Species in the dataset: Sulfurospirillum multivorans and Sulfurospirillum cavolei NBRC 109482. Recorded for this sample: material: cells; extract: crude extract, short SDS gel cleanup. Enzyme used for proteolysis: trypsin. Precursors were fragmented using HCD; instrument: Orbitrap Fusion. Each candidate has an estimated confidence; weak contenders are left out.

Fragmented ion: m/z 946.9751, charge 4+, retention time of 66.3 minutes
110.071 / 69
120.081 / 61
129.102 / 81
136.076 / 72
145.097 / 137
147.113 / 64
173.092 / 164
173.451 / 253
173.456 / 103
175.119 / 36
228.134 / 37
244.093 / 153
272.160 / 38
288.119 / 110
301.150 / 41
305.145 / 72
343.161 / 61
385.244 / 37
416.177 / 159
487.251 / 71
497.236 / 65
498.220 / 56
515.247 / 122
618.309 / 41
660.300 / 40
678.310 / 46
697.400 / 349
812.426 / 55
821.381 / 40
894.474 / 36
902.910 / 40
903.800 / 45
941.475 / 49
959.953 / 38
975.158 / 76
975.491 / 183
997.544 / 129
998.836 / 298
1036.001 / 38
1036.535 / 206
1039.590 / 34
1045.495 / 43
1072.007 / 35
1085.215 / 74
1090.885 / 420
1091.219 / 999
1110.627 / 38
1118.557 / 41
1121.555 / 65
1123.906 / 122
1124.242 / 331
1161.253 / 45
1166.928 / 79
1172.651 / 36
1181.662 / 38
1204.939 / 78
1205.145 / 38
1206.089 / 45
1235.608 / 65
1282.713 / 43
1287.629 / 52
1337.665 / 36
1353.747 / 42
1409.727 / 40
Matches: {"TADQVYIATDEDREGEAIGFHIATAIGKDPQSLPR": 0.90}
Mods: none | Molecular formula: C164H258N46O57 | Calculated mass: 3783.8704 Da | Error: +0.2 ppm | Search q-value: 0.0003 | Protein's organism: Sulfurospirillum multivorans | Measured neutral mass: 3783.871 Da | Residues the ladder does not order: T1-A2, D10-I22, G27-K28, P30-P34
Assignments:
110.071 / 69 = Imm-H
120.081 / 61 = Imm-F
129.102 / 81 = ?
136.076 / 72 = Imm-Y
145.097 / 137 = a2
147.113 / 64 = ?
173.092 / 164 = b2
173.451 / 253 = ?
173.456 / 103 = ?
175.119 / 36 = y1
228.134 / 37 = y4-17(2+)
244.093 / 153 = internal DQ
272.160 / 38 = ?
288.119 / 110 = b3
301.150 / 41 = internal GKD
305.145 / 72 = ?
343.161 / 61 = internal DQV
385.244 / 37 = ?
416.177 / 159 = b4
487.251 / 71 = a5
497.236 / 65 = b5-18
498.220 / 56 = b5-17
515.247 / 122 = b5
618.309 / 41 = ?
660.300 / 40 = b6-18
678.310 / 46 = b6
697.400 / 349 = y6
812.426 / 55 = y7
821.381 / 40 = ?
894.474 / 36 = ?
902.910 / 40 = ?
903.800 / 45 = ?
941.475 / 49 = y26(3+)
959.953 / 38 = ?
975.158 / 76 = y27(3+)
975.491 / 183 = y27(3+)+i
997.544 / 129 = y9
998.836 / 298 = y28(3+)
1036.001 / 38 = ?
1036.535 / 206 = y29(3+)
1039.590 / 34 = ?
1045.495 / 43 = ?
1072.007 / 35 = ?
1085.215 / 74 = ?
1090.885 / 420 = y30(3+)
1091.219 / 999 = y30(3+)+i
1110.627 / 38 = y10
1118.557 / 41 = ?
1121.555 / 65 = ?
1123.906 / 122 = y31(3+)
1124.242 / 331 = y31(3+)+i
1161.253 / 45 = ?
1166.928 / 79 = ?
1172.651 / 36 = ?
1181.662 / 38 = y11
1204.939 / 78 = y33(3+)
1205.145 / 38 = ?
1206.089 / 45 = ?
1235.608 / 65 = ?
1282.713 / 43 = y12
1287.629 / 52 = ?
1337.665 / 36 = ?
1353.747 / 42 = y13
1409.727 / 40 = ?